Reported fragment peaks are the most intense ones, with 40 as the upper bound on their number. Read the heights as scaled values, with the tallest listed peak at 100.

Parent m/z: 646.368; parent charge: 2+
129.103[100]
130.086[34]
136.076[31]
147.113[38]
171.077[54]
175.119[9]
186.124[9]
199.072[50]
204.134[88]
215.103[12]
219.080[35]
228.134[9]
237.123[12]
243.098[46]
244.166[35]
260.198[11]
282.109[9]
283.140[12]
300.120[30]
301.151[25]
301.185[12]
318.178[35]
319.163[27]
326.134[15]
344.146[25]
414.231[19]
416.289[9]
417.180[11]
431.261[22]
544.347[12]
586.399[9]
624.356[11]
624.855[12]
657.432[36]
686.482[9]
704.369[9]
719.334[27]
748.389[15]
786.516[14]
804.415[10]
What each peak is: 147.113 -> y1 +K | 204.134 -> y2 +G | 318.178 -> y3 +N | 431.261 -> y4 +L | 544.347 -> y5 +I | 657.432 -> y6 +L | 243.098 -> b2 +[Delta:H(2)C(2)]-TD | 344.146 -> b3 +T | 748.389 -> b6 +YKL | 129.103 -> y1-H2O | 130.086 -> y1-NH3 | 186.124 -> y2-H2O | 301.151 -> y3-NH3 | 414.231 -> y4-NH3 | 326.134 -> b3-H2O | 215.103 -> a2 | 228.134 -> LN internal | 136.076 -> imm(Y)
Potential peptides:
1. [Delta:H(2)C(2)]-TDTYKLILNGK [high, 90%]
Mods: an acetaldehyde adduct on the N-terminus
Monoisotopic mass: 1290.7184 Da
Intensity explained: 58%
Cleavages seen: 8 of 10
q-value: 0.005
Protein: Immunoglobulin G-binding protein G (spg, P06654)
Observed mass: 1290.721 Da
Stretches of unproven order: T1-D2, Y4-K5

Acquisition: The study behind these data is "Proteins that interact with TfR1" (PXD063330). This one is from Homo sapiens. The study investigates noncanonical nuclear functions of transferrin receptor 1 (TfR1), including its interaction with p53 and regulation of nucleotide excision repair genes. To find TfR1 interaction partners, cells stably expressing Flag-tagged TfR1 were subjected to anti-Flag immunoprecipitation, and co-precipitated proteins were identified by LC-MS/MS. Digestion protease: trypsin. Recorded with HCD fragmentation (instrument: Q Exactive).